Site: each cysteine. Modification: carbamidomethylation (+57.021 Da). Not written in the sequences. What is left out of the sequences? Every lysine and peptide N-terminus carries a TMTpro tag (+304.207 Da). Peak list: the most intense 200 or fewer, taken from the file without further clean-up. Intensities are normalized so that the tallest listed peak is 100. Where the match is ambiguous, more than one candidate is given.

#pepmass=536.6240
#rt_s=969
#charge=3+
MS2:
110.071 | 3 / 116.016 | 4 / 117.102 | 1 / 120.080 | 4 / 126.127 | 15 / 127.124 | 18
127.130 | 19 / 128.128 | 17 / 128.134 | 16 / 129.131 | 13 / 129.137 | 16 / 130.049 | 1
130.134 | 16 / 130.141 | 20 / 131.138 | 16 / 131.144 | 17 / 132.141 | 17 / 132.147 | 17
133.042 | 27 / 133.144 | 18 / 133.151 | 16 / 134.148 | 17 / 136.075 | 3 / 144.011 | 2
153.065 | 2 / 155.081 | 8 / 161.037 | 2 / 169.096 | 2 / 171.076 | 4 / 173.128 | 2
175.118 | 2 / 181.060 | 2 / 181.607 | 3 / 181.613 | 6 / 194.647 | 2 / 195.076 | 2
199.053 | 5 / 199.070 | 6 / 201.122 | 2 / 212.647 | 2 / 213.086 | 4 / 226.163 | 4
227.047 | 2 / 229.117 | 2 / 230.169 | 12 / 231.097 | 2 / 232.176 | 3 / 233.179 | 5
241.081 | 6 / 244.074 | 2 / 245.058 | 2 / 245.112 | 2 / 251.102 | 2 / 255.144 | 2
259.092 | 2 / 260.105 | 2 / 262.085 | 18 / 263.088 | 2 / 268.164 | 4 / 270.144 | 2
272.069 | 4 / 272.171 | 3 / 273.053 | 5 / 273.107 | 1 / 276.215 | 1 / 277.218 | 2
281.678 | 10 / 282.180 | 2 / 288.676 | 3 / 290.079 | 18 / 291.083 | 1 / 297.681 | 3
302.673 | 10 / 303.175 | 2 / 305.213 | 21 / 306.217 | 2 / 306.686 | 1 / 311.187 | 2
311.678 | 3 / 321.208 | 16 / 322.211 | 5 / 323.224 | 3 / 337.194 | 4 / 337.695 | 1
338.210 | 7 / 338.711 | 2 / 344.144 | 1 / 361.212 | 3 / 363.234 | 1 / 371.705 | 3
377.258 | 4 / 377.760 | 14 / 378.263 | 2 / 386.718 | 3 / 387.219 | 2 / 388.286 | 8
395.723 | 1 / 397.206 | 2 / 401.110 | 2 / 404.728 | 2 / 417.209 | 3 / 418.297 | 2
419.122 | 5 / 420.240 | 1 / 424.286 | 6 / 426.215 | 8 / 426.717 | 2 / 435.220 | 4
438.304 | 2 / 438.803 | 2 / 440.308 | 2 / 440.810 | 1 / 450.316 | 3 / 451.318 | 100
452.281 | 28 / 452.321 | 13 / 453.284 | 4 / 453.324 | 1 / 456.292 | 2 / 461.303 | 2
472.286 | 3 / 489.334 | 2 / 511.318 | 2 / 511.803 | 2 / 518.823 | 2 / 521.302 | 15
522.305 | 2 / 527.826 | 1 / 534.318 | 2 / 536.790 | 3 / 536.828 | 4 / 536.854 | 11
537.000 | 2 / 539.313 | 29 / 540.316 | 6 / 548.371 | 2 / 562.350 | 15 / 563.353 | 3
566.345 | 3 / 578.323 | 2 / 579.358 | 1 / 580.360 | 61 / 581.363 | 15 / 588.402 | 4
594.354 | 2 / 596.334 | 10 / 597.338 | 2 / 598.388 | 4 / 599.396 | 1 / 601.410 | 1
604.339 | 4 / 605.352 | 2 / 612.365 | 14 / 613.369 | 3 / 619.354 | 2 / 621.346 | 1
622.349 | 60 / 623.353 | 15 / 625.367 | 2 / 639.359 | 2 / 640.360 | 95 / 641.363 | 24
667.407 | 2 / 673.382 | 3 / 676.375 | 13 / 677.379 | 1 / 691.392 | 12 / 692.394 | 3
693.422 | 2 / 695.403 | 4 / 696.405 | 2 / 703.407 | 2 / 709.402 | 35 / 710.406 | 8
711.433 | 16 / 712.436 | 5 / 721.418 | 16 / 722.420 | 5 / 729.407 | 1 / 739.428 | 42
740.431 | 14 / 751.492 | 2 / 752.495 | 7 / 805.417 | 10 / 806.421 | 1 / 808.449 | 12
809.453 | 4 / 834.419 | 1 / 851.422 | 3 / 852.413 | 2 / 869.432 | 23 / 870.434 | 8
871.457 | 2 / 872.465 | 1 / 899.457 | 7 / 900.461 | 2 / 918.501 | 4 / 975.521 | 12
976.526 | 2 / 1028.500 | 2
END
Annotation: y1+ 451.32; b3+ 640.36; y2+ 580.36; b3-H2O+ 622.35; b4+ 739.43; y3+ 709.40; b2+ 539.31; b1+ 452.28; Imm-C(cam) 133.04; b3+ isotope 641.36; y4+ 869.43; whole tag 305.21; tag reporter 130.14; tag reporter 127.13; tag reporter 127.12; int CE-CO 262.09; int CE 290.08; tag reporter 133.14; tag reporter 132.14; tag reporter 128.13; tag reporter 134.15; tag reporter 131.14; tag reporter 132.15; b4-H2O+ 721.42; tag reporter 133.15; tag reporter 128.13; a4+ 711.43; tag reporter 131.14; tag reporter 129.14; tag reporter 130.13; tag reporter 126.13; b3-H2O+ isotope 623.35; y2-H2O+ 562.35; b2-H2O+ 521.30; y2+ isotope 581.36; b4+ isotope 740.43; a3+ 612.37; y1+ isotope 452.32; tag reporter 129.13; y3-H2O+ 691.39; y2-H2O++ 281.68; y3+ isotope 710.41; y4+ isotope 870.43; y4-H2O++ 426.22; b5+ 899.46; int EE-H2O 241.08; b2+ isotope 540.32; a1+ 424.29; int CEE 419.12; b4-H2O+ isotope 722.42; a4+ isotope 712.44; b1+ isotope 453.28; y1++ 226.16; Imm-F 120.08; y4++ 435.22; int CE-H2O 272.07; y3-H2O+ isotope 692.39; y2-H2O+ isotope 563.35; a3+ isotope 613.37; y4-H2O+ 851.42; y4-H2O++ isotope 426.72; b5+ isotope 900.46; whole tag isotope 306.22; b6+ 1028.50; y4-NH3+ 852.41; a2+ 511.32; int TV 201.12; b2-H2O+ isotope 522.31; int EE 259.09; a5+ 871.46; int TV-CO 173.13; int CEE-H2O 401.11; int CE-CO isotope 263.09; y2-H2O++ isotope 282.18; int EE-CO 231.10; int VC 260.11; a5+ isotope 872.47; int CE isotope 291.08; y1+ 2nd isotope 453.32
Proposed sequence: FSTVCEEK
Certainty: confident, 99%
Modifications: only the fixed ones; Calculated mass: 1606.8522 Da; Precursor mass error: -1.3 ppm; Explained intensity: 73%; Bonds covered: 7 of 7; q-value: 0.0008; Source protein: WASH complex subunit 3 (WASHC3, Q9Y3C0); Organism: Homo sapiens; Observed mass: 1606.850 Da

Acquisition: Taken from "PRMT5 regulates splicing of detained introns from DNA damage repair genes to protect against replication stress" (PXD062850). Sample: Homo sapiens. Experimental condition: material: Merkel cell carcinoma cells. The proteins had been digested by trypsin. These are HCD spectra acquired on Orbitrap Eclipse.